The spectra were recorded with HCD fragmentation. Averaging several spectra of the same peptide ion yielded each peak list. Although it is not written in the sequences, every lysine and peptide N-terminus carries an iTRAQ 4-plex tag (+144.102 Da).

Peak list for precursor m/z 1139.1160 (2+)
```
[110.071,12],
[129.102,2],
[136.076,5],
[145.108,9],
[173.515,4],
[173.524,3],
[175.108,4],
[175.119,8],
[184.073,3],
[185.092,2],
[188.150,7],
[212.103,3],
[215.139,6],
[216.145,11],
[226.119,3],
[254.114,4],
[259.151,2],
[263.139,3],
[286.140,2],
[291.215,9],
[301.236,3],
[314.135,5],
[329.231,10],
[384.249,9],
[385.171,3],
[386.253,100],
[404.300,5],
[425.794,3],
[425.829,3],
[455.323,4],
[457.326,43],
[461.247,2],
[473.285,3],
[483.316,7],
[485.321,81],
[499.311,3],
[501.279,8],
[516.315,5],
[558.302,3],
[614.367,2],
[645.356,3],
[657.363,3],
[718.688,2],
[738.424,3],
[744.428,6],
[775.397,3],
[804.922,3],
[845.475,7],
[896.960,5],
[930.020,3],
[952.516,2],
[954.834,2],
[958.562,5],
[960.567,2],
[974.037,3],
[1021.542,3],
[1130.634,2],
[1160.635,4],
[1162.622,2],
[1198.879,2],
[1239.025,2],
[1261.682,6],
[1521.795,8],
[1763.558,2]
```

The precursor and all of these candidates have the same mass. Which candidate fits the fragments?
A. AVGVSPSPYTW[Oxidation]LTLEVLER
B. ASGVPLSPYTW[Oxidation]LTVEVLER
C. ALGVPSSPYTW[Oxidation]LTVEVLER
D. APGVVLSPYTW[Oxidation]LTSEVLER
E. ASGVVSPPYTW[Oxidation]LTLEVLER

C

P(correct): 0.99
Fragment assignments: {"136.076": "imm Y", "145.108": "intact tag", "175.119": "y1", "185.092": "int. PS", "188.150": "a1", "215.139": "int. LT", "216.145": "b1", "301.236": "a2", "329.231": "b2", "386.253": "b3", "457.326": "a4", "485.321": "b4", "516.315": "y4", "645.356": "y5", "738.424": "b7-H2O", "744.428": "y6", "804.922": "y13 2+", "845.475": "y7", "896.960": "y15 2+", "958.562": "y8", "1160.635": "y9", "1261.682": "y10", "1521.795": "y12"}